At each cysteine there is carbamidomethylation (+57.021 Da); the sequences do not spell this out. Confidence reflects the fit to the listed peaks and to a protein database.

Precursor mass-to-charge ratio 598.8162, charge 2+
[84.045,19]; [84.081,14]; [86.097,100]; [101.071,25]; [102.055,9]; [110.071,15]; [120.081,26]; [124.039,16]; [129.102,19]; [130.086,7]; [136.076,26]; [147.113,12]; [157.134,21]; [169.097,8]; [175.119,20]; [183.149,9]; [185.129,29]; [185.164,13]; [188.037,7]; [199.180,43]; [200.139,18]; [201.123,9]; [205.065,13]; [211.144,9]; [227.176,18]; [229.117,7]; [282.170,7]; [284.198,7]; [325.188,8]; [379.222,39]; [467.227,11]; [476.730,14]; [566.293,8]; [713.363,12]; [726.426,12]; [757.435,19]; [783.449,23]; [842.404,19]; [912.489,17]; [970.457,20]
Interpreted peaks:
175.119	y1
467.227	y3
566.293	y4
713.363	y5
842.404	y6
970.457	y7
227.176	b2
476.730	y7-H2O++
199.180	a2
84.045	immonium E-H2O
86.097	immonium L/I
101.071	immonium Q
102.055	immonium E
120.081	immonium F
136.076	immonium Y
Suggested sequence: LLQEFVYER (firm)
Mods: none
Theoretical neutral mass: 1195.6237 Da
Precursor error: -4.9 ppm
Intensity explained: 51%
Bond coverage: 6 of 8
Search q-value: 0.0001
Source protein: Metabotropic glutamate receptor 1 (Grm1, P97772)
Species: Mus musculus
Residues the ladder does not order: Y7-E8
Looks chimeric with: ALVEGPLNNLR (2+, m/z 598.35): b2 185.129, b3 284.198, y6 726.426, y7 783.449, y8 912.489

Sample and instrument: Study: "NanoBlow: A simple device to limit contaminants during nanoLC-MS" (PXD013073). The sample was taken from Mus musculus. The sample: material: brain tryptic digest; dose: 100 ng peptide injected. Digestion protease: trypsin. The instrument in this experiment was Q Exactive; ions were fragmented by HCD.